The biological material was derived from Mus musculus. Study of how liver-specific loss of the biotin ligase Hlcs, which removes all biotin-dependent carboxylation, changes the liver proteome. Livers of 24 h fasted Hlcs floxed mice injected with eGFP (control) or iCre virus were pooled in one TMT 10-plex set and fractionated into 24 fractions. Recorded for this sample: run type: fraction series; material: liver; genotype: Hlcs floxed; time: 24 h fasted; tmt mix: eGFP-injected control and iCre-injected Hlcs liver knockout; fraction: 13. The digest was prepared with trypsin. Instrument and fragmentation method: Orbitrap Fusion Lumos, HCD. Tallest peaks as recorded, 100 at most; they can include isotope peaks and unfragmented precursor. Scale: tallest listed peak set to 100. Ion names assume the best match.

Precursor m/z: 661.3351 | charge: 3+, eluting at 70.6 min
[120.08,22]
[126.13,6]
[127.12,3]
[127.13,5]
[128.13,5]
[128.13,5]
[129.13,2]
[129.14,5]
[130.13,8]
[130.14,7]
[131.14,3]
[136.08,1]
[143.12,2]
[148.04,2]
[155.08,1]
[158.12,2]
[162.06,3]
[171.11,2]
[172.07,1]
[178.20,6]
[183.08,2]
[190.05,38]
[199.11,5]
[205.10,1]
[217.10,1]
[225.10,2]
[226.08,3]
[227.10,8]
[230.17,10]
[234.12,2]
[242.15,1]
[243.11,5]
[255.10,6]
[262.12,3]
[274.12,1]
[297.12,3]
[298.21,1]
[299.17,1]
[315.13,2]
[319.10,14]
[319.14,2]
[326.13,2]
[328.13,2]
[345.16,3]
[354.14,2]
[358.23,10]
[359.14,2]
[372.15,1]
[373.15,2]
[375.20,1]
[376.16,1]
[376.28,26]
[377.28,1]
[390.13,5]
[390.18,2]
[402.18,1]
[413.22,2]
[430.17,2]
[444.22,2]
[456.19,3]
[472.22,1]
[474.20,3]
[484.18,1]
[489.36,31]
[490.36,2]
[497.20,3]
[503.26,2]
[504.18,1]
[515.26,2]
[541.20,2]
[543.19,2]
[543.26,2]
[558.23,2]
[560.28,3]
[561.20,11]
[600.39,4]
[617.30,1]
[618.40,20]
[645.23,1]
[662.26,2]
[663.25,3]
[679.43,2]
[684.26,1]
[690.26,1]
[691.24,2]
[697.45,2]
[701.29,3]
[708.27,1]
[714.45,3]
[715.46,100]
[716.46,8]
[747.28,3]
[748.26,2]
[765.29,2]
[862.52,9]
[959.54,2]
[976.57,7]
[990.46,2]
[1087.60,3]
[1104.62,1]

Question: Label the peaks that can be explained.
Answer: 376.28: y1; 489.36: y2; 618.40: y3; 715.46: y4; 358.23: y4^2; 862.52: y5; 976.57: y6; 1104.62: y7; 190.05: b1; 319.10: b2; 390.13: b3; 504.18: b4; 561.20: b5; 708.27: b6; 765.29: b7; 600.39: y3-H2O; 697.45: y4-H2O; 959.54: y6-NH3; 1087.60: y7-NH3; 255.10: b2-CH4SO; 326.13: b3-CH4SO; 497.20: b5-CH4SO; 543.19: b5-H2O; 690.26: b6-H2O; 691.24: b6-NH3; 701.29: b7-CH4SO; 747.28: b7-H2O; 748.26: b7-NH3; 162.06: a1; 143.12: internal GL-CO; 171.11: internal GL; 172.07: internal NG; 199.11: internal PE-CO; 205.10: internal GF; 227.10: internal PE; 234.12: internal NF-CO; 242.15: internal LQ; 243.11: internal QN; 262.12: internal NF; 297.12: internal EAN-H2O; 299.17: internal GLQ; 315.13: internal EAN; 319.14: internal NGF; 372.15: internal EANG; 375.20: internal GFGL; 376.16: internal NGFG; 390.18: internal QNF; 413.22: internal GLQN; 503.26: internal LQNF; 120.08: imm F; 230.17: cleaved tag; 126.13: reporter ion; 127.12: reporter ion; 127.13: reporter ion; 128.13: reporter ion; 128.13: reporter ion; 129.13: reporter ion; 129.14: reporter ion; 130.13: reporter ion; 130.14: reporter ion; 131.14: reporter ion; 377.28: y1 13C; 490.36: y2 13C; 716.46: y4 13C

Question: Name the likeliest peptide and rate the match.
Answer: [Acetyl]-M[Oxidation]EANGFGLQNFPELK[TMT6plex]
Probability: 99%
Other candidates: none found